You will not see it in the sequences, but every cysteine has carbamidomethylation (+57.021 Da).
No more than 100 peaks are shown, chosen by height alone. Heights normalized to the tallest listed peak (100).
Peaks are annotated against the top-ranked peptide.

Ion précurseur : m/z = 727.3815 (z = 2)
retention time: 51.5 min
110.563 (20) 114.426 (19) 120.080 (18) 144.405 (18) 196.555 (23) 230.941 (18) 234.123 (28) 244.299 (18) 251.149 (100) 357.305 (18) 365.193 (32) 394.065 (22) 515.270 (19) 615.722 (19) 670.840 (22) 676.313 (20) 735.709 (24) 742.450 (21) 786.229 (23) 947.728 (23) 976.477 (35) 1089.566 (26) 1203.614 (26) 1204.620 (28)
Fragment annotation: y8 at 976.477; y9 at 1089.566; y10 at 1203.614; y11++ at 670.840; b2 at 251.149; b3 at 365.193; y10 isotope at 1204.620
Possible sequences:
1. LHNIICTNELAR (very likely, 90%)
Calculated mass: 1452.7507 Da
Mass error: -1.6 ppm
Backbone bonds with an ion: 4 of 11
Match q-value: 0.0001
Source protein: Zgc:64106 (zgc:64106, A0A671U413)
Organism: Sparus aurata
Observed mass: 1452.748 Da
Order not shown by the fragments: I5-R12

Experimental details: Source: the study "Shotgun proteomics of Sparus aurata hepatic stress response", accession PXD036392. The sample is from Sparus aurata. The sample: material: liver; trial: net handling; time: 45 days. The proteins were cleaved with trypsin. Acquired on Q Exactive.